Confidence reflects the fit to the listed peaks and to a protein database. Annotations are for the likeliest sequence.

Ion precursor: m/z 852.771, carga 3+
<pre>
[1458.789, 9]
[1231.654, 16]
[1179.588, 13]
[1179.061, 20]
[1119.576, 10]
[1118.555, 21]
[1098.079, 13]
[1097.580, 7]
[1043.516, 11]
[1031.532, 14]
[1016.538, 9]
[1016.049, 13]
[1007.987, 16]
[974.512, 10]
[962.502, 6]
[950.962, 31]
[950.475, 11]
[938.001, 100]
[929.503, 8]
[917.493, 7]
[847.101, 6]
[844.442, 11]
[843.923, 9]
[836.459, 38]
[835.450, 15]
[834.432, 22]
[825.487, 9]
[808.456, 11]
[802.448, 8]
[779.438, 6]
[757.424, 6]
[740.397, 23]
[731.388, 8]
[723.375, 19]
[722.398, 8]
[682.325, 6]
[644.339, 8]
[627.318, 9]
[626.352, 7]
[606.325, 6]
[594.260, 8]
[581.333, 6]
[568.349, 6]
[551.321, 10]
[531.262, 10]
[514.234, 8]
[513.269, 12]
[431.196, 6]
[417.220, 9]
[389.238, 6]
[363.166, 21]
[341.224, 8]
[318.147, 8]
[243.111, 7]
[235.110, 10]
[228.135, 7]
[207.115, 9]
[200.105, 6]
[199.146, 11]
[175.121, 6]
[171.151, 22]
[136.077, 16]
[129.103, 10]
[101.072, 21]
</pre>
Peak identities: 389.238: y3 | 974.512: y9 | 1031.532: y10 | 1118.555: y11 | 1231.654: y12 | 1458.789: y14 | 779.438: y15++ | 938.001: y18++ | 1016.049: y20++ | 1097.580: y21++ | 235.110: b2 | 363.166: b3 | 682.325: b6 | 129.103: y1-H2O | 644.339: y6-H2O | 929.503: y18-NH3++ | 207.115: a2 | 847.101: precursor-NH3+++ | 318.147: internal PGY | 531.262: internal PGYVN | 101.072: immonium Q | 136.077: immonium Y | 1098.079: y21++ iso1
Best candidate: YAQYGVPGYVNIISGPSKTGDIEK, probability 90%
Calculated mass: 2555.2908 Da | Explained intensity: 42% | Bond coverage: 11 of 23 | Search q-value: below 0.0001 | Taxon: Acididesulfobacillus acetoxydans

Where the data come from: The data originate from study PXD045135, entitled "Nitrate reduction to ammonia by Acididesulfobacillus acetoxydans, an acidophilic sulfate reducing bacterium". Biological source: Acididesulfobacillus acetoxydans. The sample: strain: DSM 29876; material: cells; medium: anoxic basal medium with glycerol and yeast extract; time: mid-exponential phase; treatment: nitrate as electron acceptor (20 mM nitrate). The peptides come from proteins digested with trypsin. Mass spectrometer: Orbitrap Exploris 480. Fragmentation method: HCD.